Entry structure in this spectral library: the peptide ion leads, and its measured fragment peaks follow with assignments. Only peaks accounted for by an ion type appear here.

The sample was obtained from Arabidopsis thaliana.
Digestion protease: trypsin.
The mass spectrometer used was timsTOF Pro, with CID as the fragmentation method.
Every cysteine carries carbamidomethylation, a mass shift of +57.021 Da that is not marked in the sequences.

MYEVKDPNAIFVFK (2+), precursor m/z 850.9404
<pre>
* moz=1700.898; height=100; label=parent
* moz=1569.833; height=8; label=y13
* moz=935.553; height=7; label=y8
* moz=424.157; height=5; label=b3
* moz=766.353; height=5; label=b6
* moz=639.375; height=4; label=y11^2+
* moz=523.237; height=4; label=b4
* moz=1050.581; height=3; label=y9
* moz=295.114; height=2; label=b2
* moz=1048.485; height=2; label=b9
* moz=524.750; height=2; label=b9^2+
* moz=694.898; height=2; label=y12-18^2+
* moz=703.905; height=2; label=y12^2+
* moz=838.488; height=1; label=y7
* moz=581.291; height=1; label=b10^2+
* moz=785.440; height=1; label=y13^2+
</pre>
Probability: 99%

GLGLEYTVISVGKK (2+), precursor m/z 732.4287
<pre>
* moz=1123.648; height=100; label=y10
* moz=1463.870; height=95; label=parent
* moz=831.537; height=87; label=y8
* moz=994.606; height=59; label=y9
* moz=518.334; height=38; label=y5
* moz=631.429; height=34; label=y6
* moz=647.389; height=31; label=y12^2+
* moz=1105.633; height=26; label=y10-18
* moz=228.137; height=18; label=b3
* moz=815.436; height=18; label=b8-18
* moz=730.498; height=16; label=y7
* moz=285.198; height=16; label=internal VGK
* moz=562.329; height=15; label=y10^2+
* moz=431.306; height=10; label=y4
* moz=332.236; height=10; label=y3
* moz=833.452; height=9; label=b8
* moz=946.539; height=7; label=b9
* moz=618.883; height=7; label=y11^2+
</pre>
Probability: 99%